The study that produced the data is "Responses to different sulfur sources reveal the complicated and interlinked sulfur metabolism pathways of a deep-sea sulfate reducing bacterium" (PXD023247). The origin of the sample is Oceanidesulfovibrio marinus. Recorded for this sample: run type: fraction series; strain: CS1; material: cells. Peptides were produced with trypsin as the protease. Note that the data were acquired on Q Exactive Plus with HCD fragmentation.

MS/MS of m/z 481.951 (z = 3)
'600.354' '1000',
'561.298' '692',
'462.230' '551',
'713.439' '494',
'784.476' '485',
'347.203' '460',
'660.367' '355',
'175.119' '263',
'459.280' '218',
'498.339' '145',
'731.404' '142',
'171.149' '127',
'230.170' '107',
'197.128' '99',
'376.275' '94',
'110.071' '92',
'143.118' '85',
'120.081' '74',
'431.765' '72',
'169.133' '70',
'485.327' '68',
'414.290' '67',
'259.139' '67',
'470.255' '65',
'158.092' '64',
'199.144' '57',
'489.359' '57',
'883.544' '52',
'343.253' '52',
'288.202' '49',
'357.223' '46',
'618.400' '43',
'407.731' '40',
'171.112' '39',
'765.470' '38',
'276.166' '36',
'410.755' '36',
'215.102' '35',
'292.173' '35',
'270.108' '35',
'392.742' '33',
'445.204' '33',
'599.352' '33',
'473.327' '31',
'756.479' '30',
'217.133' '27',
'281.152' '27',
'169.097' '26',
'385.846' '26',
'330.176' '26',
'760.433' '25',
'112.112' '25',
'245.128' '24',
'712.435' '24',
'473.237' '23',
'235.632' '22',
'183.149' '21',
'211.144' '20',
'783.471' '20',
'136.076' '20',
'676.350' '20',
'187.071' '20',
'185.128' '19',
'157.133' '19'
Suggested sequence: (+229.16)-LAADLAVVDATR (prob. 0.99)
Theoretical neutral mass: 1442.8296 Da | Share of listed intensity explained: 76% | Bonds covered: 11 of 11 | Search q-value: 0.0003 | Residues the ladder does not order: none
Peak assignments: AV-28 internal at 143.118, LA-28 internal at 157.133, y1-17 at 158.092, AV internal at 171.112, VV-28 internal at 171.149, y1 at 175.119, LA internal at 185.128, AD internal at 187.071, VV internal at 199.144, VD internal at 215.102, whole tag at 230.170, y2-17 at 259.139, y2 at 276.166, y5(2+) at 281.152, y3-17 at 330.176, b1 at 343.253, y3 at 347.203, b2 at 414.290, y4-17 at 445.204, y4 at 462.230, b3 at 485.327, y5 at 561.298, b4 at 600.354, y6 at 660.367, b5 at 713.439, y7 at 731.404, a6 at 756.479, b6 at 784.476, b7 at 883.544